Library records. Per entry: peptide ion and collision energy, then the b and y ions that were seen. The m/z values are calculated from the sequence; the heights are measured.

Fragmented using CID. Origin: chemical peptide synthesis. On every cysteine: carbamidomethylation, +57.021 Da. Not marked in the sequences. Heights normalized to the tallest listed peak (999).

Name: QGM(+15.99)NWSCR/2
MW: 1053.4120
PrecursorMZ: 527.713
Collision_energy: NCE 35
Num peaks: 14
175.12 57 y1
333.12 23 b3
335.15 216 y2
422.18 999 y3
435.17 91 y6^2
447.17 11 b4
463.68 45 y7^2
608.26 216 y4
633.24 23 b5
720.28 11 b6
722.30 148 y5
869.34 23 y6
880.31 23 b7
926.36 23 y7

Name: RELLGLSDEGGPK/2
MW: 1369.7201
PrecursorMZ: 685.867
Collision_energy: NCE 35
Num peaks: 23
244.17 140 y2
286.15 30 b2
301.19 100 y3
358.21 340 y4
399.24 30 b3
486.75 20 y10^2
487.25 699 y5
512.32 80 b4
543.30 10 y11^2
569.34 60 b5
602.28 60 y6
612.81 10 b12^2
769.46 70 b7
802.39 40 y8
859.42 120 y9
884.48 999 b8
972.50 40 y10
1013.53 370 b9
1070.55 100 b10
1085.58 70 y11
1127.57 380 b11
1214.63 70 y12
1224.62 10 b12

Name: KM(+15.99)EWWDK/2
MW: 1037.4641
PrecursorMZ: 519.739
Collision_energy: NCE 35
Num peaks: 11
262.14 178 y2
276.14 71 b2
405.18 71 b3
448.22 143 y3
455.69 71 y6^2
591.26 71 b4
634.30 285 y4
763.34 357 y5
777.34 178 b5
892.37 535 b6
910.38 999 y6

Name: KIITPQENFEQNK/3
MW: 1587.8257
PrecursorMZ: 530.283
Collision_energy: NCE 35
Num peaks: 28
242.19 30 b2
261.16 60 y2
333.17 80 y5^2
341.22 220 b6^2
355.27 589 b3
389.21 150 y3
390.19 160 y6^2
405.74 250 b7^2
454.71 170 y7^2
456.32 679 b4
462.76 310 b8^2
518.26 809 y4
518.74 999 y8^2
536.30 70 b9^2
553.37 40 b5
567.26 669 y9^2
600.82 170 b10^2
617.79 829 y10^2
664.85 90 b11^2
665.33 460 y5
674.33 70 y11^2
681.43 180 b6
721.87 250 b12^2
730.87 90 y12^2
779.37 260 y6
810.47 120 b7
908.41 180 y7
924.51 40 b8